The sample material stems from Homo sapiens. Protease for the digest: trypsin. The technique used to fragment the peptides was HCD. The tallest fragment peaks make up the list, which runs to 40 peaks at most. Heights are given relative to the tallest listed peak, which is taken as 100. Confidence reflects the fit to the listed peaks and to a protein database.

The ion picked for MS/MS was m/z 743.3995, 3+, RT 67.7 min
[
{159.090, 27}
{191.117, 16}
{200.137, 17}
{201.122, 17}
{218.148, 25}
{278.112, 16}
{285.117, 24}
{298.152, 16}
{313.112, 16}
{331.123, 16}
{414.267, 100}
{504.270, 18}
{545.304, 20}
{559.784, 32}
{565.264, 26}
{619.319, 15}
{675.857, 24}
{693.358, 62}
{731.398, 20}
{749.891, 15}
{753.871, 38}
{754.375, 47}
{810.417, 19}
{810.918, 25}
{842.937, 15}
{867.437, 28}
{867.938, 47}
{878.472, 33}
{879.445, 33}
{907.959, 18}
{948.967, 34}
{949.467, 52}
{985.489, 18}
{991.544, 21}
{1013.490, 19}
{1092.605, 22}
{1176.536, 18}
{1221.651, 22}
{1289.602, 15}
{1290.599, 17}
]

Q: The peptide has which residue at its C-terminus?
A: It is lysine (K).

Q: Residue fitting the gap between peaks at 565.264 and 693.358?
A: Taking the difference yields 128.094, in agreement with lysine (K), residue mass 128.095.

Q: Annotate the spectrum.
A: y4 (414.267), y5 +M (545.304), y7 +SV (731.398), y8 +F (878.472), y9 +L (991.544), y10 +T (1092.605), y11 +E (1221.651), b5 (565.264), b6 +K (693.358), b7 +W (879.445), b8 2+ +K (504.270), b10 2+ +ET (619.319), b11 2+ +L (675.857), b15 2+ (907.959), b9-H2O 2+ (559.784), immonium W (159.090)

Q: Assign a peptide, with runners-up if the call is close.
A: RSSAYKWKETLFSVMPGLK
Chance of being right: 0.99
Lower-ranked matches: nothing close